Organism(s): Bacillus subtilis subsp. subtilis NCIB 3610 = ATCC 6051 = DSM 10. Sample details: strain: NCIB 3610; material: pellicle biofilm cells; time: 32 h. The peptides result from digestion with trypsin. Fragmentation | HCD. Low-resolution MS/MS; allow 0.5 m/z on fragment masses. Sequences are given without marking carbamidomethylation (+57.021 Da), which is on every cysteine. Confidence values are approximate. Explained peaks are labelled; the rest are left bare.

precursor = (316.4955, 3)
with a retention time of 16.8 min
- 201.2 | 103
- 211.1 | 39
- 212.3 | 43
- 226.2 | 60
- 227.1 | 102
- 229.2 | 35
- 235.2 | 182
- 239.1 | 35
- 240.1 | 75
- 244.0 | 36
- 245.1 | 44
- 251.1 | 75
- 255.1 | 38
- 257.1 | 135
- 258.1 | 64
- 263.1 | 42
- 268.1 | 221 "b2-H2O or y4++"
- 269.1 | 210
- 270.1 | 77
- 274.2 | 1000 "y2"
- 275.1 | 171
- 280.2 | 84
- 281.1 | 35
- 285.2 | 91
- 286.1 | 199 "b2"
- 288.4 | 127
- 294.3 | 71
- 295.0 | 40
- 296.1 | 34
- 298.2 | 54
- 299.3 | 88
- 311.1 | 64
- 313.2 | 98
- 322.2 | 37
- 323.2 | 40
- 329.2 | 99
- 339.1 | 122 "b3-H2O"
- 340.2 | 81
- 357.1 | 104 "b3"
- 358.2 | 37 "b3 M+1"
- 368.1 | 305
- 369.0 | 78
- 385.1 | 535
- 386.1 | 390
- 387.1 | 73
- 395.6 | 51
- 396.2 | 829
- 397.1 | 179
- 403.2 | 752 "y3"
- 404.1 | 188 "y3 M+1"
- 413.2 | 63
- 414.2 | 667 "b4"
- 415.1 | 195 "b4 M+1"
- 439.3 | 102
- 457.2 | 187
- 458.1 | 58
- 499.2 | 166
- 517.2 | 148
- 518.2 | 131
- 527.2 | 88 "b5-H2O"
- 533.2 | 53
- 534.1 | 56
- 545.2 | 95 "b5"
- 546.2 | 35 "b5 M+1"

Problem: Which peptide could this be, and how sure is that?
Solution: ERAGMEVR - 0.99

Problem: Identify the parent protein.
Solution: DNA-directed RNA polymerase subunit beta (rpoB, P37870), residues 497 to 504.